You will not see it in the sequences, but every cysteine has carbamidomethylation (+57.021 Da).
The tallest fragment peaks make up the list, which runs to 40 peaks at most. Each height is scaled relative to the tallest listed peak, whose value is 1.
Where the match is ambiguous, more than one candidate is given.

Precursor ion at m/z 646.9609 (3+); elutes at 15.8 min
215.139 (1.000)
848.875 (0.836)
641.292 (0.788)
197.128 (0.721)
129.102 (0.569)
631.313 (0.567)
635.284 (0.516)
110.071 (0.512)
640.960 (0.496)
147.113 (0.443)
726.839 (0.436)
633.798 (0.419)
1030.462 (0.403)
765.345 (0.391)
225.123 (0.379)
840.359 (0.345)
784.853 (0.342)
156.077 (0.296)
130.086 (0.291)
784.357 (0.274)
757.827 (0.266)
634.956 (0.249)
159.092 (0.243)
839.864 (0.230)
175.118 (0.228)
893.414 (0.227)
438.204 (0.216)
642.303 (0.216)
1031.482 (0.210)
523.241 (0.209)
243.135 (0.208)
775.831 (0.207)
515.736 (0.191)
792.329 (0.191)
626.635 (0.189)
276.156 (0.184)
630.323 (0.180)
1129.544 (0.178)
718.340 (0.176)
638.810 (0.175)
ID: ELEDWHVHQTEQMEK, probability 99%
Modified residues: none; Elemental formula: C83H123N23O29S; Error: +1.6 ppm; Share of listed intensity explained: 74%; Order taken from the database: E1-L2, T10-M13
Peak labels:
* 147.113 = y1
* 276.156 = y2
* 765.345 = y6
* 893.414 = y7
* 1030.462 = y8
* 515.736 = y8++
* 1129.544 = y9
* 633.798 = y10++
* 726.839 = y11++
* 784.357 = y12++
* 523.241 = y12+++
* 848.875 = y13++
* 243.135 = b2
* 129.102 = y1-H2O
* 130.086 = y1-NH3
* 438.204 = y7-H2O++
* 775.831 = y12-NH3++
* 839.864 = y13-H2O++
* 840.359 = y13-NH3++
* 225.123 = b2-H2O
* 792.329 = b6-H2O
* 757.827 = b12-H2O++
* 215.139 = a2
* 640.960 = precursor-H2O+++
* 641.292 = precursor-NH3+++
* 110.071 = imm H
* 159.092 = imm W
* 784.853 = y12++ 13C

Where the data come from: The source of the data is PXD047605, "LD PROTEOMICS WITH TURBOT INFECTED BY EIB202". Organism: Scophthalmus maximus. Conditions of this sample: material: liver lipid droplets; time: 48 hours post-injection; treatment: PBS injection (control). For digestion, trypsin was used. Measured on Q Exactive HF (HCD).